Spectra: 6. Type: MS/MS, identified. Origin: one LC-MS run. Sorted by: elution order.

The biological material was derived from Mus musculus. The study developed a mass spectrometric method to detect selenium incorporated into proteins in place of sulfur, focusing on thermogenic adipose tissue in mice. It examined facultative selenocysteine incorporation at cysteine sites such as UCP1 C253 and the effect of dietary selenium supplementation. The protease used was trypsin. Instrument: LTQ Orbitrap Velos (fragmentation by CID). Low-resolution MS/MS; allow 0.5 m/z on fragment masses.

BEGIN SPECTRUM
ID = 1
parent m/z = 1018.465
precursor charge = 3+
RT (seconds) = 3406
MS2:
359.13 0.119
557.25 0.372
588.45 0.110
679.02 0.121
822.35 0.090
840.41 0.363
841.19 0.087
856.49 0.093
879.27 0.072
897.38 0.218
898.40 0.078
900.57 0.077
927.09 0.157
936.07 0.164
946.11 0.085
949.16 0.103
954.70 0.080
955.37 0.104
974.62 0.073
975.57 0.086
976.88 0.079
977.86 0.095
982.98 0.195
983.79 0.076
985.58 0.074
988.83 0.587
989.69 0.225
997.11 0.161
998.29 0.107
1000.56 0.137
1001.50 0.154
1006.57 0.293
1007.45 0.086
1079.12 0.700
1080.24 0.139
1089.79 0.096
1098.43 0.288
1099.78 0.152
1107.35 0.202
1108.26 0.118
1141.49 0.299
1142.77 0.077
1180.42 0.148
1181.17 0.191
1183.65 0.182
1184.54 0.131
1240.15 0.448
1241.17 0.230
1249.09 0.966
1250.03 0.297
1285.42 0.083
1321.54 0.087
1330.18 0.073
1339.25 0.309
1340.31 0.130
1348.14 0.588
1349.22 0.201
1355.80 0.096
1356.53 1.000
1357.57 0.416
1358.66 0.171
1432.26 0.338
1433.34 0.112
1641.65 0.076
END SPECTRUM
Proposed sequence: [+229.1629]-ATDAPC[+125.0477]C[+125.0477]SGAPSTGTAGQTGPGEPTPATA (90%)
Modified residues: a TMT 6/10/11-plex tag on the N-terminus, N-ethylmaleimide on C6 and N-ethylmaleimide on C7
Interpreted peaks:
  1356.53 b10
  1249.09 b23(2+)
  1079.12 b19(2+)
  1348.14 b25(2+)
  1240.15 b23-18(2+)
  1357.57 b10 iso1
  557.25 y6
  840.41 y9
  1432.26 b27(2+)
  1339.25 b25-18(2+)
  1141.49 b7
  1098.43 b20-18(2+)
  897.38 y10
  1107.35 b20(2+)
  1183.65 y13
  936.07 b16(2+)
  927.09 b16-18(2+)
  359.13 y4
  588.45 b4
  955.37 b17-18(2+)
  822.35 y9-18
  1285.42 b9
  898.40 y10 iso1
  900.57 b15(2+)
  1641.65 b13
  879.27 y10-18

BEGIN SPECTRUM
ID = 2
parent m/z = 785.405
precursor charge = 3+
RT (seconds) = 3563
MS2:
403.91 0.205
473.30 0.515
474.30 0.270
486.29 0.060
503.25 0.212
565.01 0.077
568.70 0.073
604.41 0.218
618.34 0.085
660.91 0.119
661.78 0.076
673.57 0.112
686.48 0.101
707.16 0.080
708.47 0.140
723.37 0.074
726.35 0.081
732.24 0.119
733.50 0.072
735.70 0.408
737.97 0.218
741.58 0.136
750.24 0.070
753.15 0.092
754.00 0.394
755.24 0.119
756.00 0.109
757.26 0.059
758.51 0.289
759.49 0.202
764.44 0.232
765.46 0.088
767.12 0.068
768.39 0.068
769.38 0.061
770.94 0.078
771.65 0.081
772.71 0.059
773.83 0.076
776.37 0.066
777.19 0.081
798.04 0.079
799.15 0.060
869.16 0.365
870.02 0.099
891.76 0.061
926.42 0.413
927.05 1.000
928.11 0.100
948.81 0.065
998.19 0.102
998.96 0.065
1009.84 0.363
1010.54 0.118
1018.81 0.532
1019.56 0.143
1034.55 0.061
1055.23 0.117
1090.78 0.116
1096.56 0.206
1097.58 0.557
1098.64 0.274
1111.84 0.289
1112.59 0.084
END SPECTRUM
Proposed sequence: [+229.1629]-RVHLAPPQTWTGYDPSWN (99%)
Modified residues: a TMT 6/10/11-plex tag on the N-terminus
Interpreted peaks:
  1018.81 b16(2+)
  926.42 b14(2+)
  735.70 b4 or b17-18(3+)
  869.16 b13(2+)
  1111.84 b17(2+)
  604.41 b3-18
  503.25 y4
  403.91 b5(2+)
  708.47 b10(2+)
  741.58 b17(3+)
  618.34 y5
  565.01 b8(2+)
  486.29 y4-17

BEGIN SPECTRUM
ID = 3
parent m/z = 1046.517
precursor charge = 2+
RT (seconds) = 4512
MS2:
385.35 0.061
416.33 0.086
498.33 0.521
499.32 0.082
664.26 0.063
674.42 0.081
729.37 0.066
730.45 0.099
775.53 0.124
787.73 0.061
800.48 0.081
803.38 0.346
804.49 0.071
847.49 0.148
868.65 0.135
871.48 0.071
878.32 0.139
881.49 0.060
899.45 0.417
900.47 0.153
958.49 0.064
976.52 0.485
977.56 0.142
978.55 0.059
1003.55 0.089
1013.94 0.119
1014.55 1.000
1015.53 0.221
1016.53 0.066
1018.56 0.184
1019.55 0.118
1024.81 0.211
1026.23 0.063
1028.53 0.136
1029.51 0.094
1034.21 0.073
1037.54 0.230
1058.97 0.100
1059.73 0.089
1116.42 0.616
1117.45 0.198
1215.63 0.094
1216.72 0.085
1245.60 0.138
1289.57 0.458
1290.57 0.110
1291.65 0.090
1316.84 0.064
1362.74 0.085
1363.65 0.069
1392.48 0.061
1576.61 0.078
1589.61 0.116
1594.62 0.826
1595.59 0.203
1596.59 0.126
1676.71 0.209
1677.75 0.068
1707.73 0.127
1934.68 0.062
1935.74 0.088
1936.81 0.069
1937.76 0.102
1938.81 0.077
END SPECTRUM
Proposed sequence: [+229.1629]-WSGNEPTDEFSDLPLR (99%)
Modified residues: a TMT 6/10/11-plex tag on the N-terminus
Interpreted peaks:
  1594.62 b12
  1116.42 b8
  498.33 y4
  976.52 y8
  1289.57 y11
  803.38 b5
  1037.54 precursor-18(2+)
  1676.71 y15
  1595.59 b12 iso1
  1117.45 b8 iso1
  900.47 b6
  847.49 y7
  977.56 y8 iso1
  1245.60 b9
  1707.73 b13
  775.53 a5
  1589.61 y14
  1290.57 y11 iso1
  416.33 b1
  499.32 y4 iso1
  674.42 b4
  1576.61 b12-18
  804.49 b5 iso1
  1677.75 y15 iso1
  958.49 y8-18
  385.35 y3
  1392.48 b10

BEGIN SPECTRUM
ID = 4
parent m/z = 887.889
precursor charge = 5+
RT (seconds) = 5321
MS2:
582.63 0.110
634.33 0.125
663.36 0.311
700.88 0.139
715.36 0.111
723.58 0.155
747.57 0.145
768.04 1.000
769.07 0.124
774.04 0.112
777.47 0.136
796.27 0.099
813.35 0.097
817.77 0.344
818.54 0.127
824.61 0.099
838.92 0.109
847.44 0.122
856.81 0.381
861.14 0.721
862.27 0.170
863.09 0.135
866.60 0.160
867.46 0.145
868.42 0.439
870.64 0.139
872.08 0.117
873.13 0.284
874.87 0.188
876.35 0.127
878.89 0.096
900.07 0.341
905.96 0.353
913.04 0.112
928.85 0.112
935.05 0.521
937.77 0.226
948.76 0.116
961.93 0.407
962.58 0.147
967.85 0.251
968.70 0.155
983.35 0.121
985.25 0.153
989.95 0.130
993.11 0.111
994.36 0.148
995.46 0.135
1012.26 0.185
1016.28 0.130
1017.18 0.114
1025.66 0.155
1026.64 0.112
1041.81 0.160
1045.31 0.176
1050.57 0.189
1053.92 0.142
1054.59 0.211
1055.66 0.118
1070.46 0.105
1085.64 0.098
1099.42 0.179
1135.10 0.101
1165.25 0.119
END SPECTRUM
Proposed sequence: [+229.1629]-TK[+229.1629]GDTPASAASTGAAQIISAAGDTLSVPAPAVQHEDTIK[+229.1629] (90%)
Modified residues: a TMT 6/10/11-plex tag on the N-terminus, a TMT 6/10/11-plex tag on K2 and a TMT 6/10/11-plex tag on K39
Interpreted peaks:
  768.04 y12(2+)
  861.14 y14(2+)
  1050.57 b18(2+) or y30(3+)
  1099.42 y7
  723.58 b11(2+)
  1165.25 b21(2+)

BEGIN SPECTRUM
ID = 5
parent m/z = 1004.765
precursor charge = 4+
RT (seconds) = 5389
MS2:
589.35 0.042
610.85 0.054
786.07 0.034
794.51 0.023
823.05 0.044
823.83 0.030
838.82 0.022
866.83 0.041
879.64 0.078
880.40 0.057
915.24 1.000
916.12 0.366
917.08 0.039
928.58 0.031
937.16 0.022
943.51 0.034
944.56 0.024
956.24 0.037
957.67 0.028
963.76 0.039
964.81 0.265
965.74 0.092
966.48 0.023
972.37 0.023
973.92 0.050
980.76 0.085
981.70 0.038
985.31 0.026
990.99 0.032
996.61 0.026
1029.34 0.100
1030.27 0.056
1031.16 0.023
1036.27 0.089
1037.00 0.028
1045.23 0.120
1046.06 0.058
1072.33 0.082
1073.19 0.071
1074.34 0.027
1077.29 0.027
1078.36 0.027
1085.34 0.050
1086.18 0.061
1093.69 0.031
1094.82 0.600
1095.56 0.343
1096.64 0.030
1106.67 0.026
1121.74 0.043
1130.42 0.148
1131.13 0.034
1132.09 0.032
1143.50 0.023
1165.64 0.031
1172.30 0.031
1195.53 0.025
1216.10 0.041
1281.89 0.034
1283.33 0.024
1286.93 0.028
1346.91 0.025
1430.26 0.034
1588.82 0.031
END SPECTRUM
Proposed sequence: [+229.1629]-ASNSPEQSSC[+125.0477]LEGLDSEVPGPTEDLK[+229.1629]TDLGK[+229.1629] (90%)
Modified residues: a TMT 6/10/11-plex tag on the N-terminus, N-ethylmaleimide on C10, a TMT 6/10/11-plex tag on K26 and a TMT 6/10/11-plex tag on K31
Interpreted peaks:
  915.24 y13(2+)
  1094.82 b18(2+)
  964.81 y14(2+)
  1130.42 y17(2+)
  1045.23 b17(2+)
  1029.34 y15(2+)
  1036.27 b17-18(2+)
  980.76 b16(2+)
  1072.33 y16(2+)
  589.35 b4
  943.51 b7
  944.56 b7 iso1

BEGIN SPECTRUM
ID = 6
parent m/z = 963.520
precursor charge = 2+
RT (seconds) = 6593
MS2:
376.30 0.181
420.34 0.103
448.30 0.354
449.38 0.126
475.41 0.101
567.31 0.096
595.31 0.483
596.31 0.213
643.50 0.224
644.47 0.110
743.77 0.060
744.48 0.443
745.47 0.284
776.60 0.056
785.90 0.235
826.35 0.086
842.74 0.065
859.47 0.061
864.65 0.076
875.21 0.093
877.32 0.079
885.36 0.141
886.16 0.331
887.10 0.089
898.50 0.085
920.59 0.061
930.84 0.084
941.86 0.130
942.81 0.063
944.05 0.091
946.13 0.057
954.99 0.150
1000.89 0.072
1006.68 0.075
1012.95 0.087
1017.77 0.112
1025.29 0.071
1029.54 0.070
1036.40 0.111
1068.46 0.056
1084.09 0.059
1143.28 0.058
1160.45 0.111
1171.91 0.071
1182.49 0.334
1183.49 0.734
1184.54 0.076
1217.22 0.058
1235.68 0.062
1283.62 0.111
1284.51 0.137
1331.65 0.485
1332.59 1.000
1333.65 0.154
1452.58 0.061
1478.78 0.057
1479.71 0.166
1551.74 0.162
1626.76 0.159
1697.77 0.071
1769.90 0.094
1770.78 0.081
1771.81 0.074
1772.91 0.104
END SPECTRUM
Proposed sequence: [+229.1629]-AFFPC[+125.0477]FDTPAVK[+229.1629] (99%)
Modified residues: a TMT 6/10/11-plex tag on the N-terminus, N-ethylmaleimide on C5 and a TMT 6/10/11-plex tag on K12
Interpreted peaks:
  1331.65 y9
  595.31 b3
  744.48 y5
  448.30 b2
  1182.49 b7
  643.50 y4
  596.31 b3 iso1
  376.30 y1
  449.38 b2 iso1
  1283.62 b8
  644.47 y4 iso1
  420.34 a2
  475.41 y2
  567.31 a3
  1006.68 y7
  920.59 b5
  859.47 y6
  1478.78 y10